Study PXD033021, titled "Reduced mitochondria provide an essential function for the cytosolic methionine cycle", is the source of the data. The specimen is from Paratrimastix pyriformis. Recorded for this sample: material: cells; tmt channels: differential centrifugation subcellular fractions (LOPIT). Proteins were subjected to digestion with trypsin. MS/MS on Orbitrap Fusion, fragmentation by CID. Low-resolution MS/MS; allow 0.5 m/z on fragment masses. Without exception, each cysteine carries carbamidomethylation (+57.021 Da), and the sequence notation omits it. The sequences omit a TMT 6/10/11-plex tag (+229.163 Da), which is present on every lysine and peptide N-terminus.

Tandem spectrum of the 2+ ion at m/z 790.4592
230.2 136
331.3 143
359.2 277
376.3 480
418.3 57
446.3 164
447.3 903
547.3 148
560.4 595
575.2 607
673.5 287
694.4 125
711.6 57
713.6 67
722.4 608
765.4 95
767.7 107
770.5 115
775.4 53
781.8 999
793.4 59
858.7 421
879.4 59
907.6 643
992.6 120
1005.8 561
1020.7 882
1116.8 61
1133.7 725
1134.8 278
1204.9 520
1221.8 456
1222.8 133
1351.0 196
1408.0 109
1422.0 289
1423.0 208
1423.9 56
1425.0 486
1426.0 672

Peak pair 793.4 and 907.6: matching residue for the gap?
The gap amounts to 114.2; the matching residue is asparagine (N) at residue mass 114.0.

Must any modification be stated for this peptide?
No reportable modification.

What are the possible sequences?
ESEFANLIAK
Est. probability: 0.99
Runners-up: none close

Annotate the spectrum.
781.8	p-H2O^2
447.3	y2
1020.7	b7
1133.7	b8
907.6	b6
722.4	b4
575.2	b3
560.4	y3
1005.8	y7
1204.9	b9
376.3	y1
1221.8	y9
858.7	y6
673.5	y4
359.2	b1
446.3	b2
547.3	a3
331.3	a1
1222.8	y9 iso1
694.4	a4
992.6	a7
770.5	y5-NH3
765.4	a5
793.4	b5
879.4	a6
418.3	a2
775.4	b5-H2O

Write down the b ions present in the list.
b1, b2, b3, b4, b5, b6, b7, b8 and b9.

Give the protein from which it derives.
60S ribosomal protein L7a (PAPYR_7921, Q3SAE0), residues 25 to 34.